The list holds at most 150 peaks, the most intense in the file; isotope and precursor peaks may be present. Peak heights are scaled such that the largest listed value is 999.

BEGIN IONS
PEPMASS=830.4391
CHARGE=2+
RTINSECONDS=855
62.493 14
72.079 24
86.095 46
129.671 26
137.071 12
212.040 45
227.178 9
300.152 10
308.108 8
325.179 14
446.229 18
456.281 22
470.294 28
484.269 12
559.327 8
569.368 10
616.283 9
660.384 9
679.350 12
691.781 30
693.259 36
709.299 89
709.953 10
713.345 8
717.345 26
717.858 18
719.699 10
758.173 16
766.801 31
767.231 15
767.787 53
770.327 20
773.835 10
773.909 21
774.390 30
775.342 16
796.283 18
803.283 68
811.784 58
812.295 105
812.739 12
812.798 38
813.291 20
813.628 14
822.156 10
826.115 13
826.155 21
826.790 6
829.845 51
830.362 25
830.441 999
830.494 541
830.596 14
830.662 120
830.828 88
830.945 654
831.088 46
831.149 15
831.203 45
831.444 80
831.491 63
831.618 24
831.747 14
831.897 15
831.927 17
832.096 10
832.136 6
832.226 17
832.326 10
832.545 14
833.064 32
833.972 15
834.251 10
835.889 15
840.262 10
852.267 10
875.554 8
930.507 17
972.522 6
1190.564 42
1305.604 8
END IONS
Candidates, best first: {"ILKDEMNKEIEAAR": "99%"}
Mods: none; Molecular formula: C70H122N20O24S; Monoisotopic mass: 1658.8662 Da; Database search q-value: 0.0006; Protein match: Outer dense fiber protein 2 (ODF2, A0A3Q2H439); Position in protein: 656-669; Measured neutral mass: 1658.864 Da; Order taken from the database: E5-M6, N7-K8, E11-R14
Fragment assignments: 86.095 is imm. L/I, 227.178 is b2, 446.229 is y4, 470.294 is b4, 559.327 is y5, 713.345 is b6-NH3, 717.345 is y12++, 773.909 is y13++, 830.441 is precursor++, 930.507 is y8, 972.522 is b8, 1190.564 is y10, 1305.604 is y11

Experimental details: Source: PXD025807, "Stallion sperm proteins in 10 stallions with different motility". Species: Equus caballus. The sample: material: spermatozoa; method: reversed-phase UHPLC, positive ESI, Q-TOF, auto MS/MS, label-free. enzyme=trypsin. The experiment used CID for fragmentation.